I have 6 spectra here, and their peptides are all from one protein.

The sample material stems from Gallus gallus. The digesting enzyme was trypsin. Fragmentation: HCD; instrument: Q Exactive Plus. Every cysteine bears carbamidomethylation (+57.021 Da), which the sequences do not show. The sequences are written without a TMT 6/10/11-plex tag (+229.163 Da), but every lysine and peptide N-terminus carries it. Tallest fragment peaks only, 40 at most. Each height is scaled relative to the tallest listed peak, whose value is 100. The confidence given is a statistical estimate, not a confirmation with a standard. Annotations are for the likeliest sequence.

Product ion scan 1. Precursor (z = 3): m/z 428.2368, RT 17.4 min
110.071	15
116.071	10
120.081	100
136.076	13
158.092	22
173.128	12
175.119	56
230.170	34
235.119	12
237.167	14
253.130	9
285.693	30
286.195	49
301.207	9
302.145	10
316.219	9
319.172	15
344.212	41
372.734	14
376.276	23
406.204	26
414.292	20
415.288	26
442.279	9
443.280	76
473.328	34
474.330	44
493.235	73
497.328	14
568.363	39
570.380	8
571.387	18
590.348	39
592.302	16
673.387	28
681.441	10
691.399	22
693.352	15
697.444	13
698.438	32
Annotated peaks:
y1	175.119
y3	319.172
y4	406.204
y5	493.235
y6	592.302
y7	693.352
b1	344.212
b2	443.280
b3	590.348
b4	691.399
y1-NH3	158.092
y3-NH3	302.145
b4-H2O	673.387
a1	316.219
a2	415.288
Imm-F	120.081
tag ion	230.170
Proposed sequence: NVFTVSSGSR (confidence 99%)

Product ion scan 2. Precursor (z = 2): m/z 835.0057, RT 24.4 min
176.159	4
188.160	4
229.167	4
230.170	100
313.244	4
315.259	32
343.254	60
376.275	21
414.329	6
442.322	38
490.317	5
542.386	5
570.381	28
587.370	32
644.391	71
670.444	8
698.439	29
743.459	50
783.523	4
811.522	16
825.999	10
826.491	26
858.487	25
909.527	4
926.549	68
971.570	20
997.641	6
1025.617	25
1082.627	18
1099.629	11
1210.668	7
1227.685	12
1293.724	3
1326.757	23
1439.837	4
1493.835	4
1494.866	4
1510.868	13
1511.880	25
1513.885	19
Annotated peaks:
y1	376.275
y2	490.317
y3	587.370
y4	644.391
y5	743.459
y6	858.487
y7	971.570
y8	1099.629
y9	1227.685
y10	1326.757
b1	343.254
b2	442.322
b3	570.381
b4	698.439
b5	811.522
b6	926.549
b7	1025.617
b10	1293.724
y9-NH3	1210.668
b6-NH3	909.527
a1	315.259
a2	414.329
a3	542.386
a4	670.444
a5	783.523
precursor-H2O 2+	825.999
precursor-NH3 2+	826.491
tag ion	230.170
Proposed sequence: IVQQLDVGPNK (confidence 99%)

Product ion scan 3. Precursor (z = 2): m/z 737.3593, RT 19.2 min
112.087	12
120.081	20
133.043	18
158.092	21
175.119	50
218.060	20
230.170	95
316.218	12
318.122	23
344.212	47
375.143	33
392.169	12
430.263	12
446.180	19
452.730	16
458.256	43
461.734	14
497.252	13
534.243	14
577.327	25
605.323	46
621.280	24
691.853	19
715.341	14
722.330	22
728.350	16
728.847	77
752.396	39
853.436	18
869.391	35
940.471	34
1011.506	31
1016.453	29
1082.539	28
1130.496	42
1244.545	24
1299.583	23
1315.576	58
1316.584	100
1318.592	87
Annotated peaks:
y1	175.119
y3	392.169
y5	534.243
y6	621.280
y7	722.330
y8	869.391
y9	1016.453
y10	1130.496
b1	344.212
b2	458.256
b3	605.323
b4	752.396
b5	853.436
b6	940.471
b7	1011.506
b8	1082.539
b10	1299.583
y1-NH3	158.092
y2-NH3	318.122
y3-NH3	375.143
y4-NH3	446.180
a1	316.218
a2	430.263
a3	577.327
precursor-H2O 2+	728.350
precursor-NH3 2+	728.847
internal-GC	218.060
Imm-R-NH3	112.087
Imm-F	120.081
Imm-C(cam)	133.043
tag ion	230.170
Proposed sequence: NNFFTSAAGCR (confidence 99%)

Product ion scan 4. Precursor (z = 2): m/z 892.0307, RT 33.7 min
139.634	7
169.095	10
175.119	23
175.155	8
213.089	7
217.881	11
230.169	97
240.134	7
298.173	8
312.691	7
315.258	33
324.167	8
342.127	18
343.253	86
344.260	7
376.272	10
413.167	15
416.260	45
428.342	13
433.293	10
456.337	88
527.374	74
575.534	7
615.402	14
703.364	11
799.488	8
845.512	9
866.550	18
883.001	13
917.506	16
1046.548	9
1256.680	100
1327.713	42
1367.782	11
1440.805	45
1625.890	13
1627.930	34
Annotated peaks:
y1	175.119
y3	416.260
y6	703.364
y8	917.506
y9	1046.548
y11	1256.680
y12	1327.713
y13	1440.805
b1	343.253
b2	456.337
b3	527.374
b6	866.550
b11	1367.782
a1	315.258
a2	428.342
internal-AP	169.095
tag ion	230.169
Proposed sequence: LLAPIETLTADQIR (confidence 99%)

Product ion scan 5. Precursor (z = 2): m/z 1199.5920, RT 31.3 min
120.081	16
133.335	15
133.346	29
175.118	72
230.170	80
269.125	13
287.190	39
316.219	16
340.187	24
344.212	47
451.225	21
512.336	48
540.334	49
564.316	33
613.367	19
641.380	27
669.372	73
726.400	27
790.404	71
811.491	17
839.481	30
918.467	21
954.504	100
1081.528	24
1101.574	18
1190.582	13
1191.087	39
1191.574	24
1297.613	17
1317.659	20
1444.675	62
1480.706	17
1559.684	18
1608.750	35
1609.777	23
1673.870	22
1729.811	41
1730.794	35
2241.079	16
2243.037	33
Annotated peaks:
y1	175.118
y3	451.225
y4	564.316
y6	790.404
y7	918.467
y8	1081.528
y10	1297.613
y11	1444.675
y12	1559.684
y14	1729.811
b1	287.190
b2	344.212
b4	540.334
b5	669.372
b6	726.400
b7	839.481
b8	954.504
b9	1101.574
b11	1317.659
b12	1480.706
b13	1608.750
a2	316.219
a4	512.336
a5	641.380
a7	811.491
precursor-H2O 2+	1190.582
precursor-NH3 2+	1191.087
internal-PEL	340.187
Imm-F	120.081
tag ion	230.170
Proposed sequence: GGPVEGLDFSEYQPELFER (confidence 99%)

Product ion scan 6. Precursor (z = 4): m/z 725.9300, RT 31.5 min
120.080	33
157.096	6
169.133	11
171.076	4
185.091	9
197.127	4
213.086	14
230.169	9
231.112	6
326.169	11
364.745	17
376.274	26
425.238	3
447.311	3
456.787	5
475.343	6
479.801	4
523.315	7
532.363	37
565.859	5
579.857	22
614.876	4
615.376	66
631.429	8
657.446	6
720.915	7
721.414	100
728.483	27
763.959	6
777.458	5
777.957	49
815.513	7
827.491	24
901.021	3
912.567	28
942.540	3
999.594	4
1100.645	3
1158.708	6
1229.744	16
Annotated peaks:
y1	376.274
y2	475.343
y3	532.363
y4	631.429
y5	728.483
y5 2+	364.745
y6	815.513
y7	912.567
y7 2+	456.787
y8	999.594
y9	1100.645
b4 2+	479.801
b5 2+	523.315
b6	1158.708
b6 2+	579.857
b7	1229.744
b7 2+	615.376
b9 2+	721.414
b10 2+	777.957
b11 2+	827.491
b12 2+	901.021
b13-H2O 2+	942.540
internal-VG	157.096
internal-PV-CO	169.133
internal-SP	185.091
internal-PV	197.127
internal-PD	213.086
internal-PDL	326.169
internal-PDLV	425.238
Imm-F	120.080
tag ion	230.169
Proposed sequence: KEIESLAPDLVFTSPSPVGVK (confidence 99%)

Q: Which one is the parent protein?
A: Collagen alpha-3(VI) chain (COL6A3, P15989).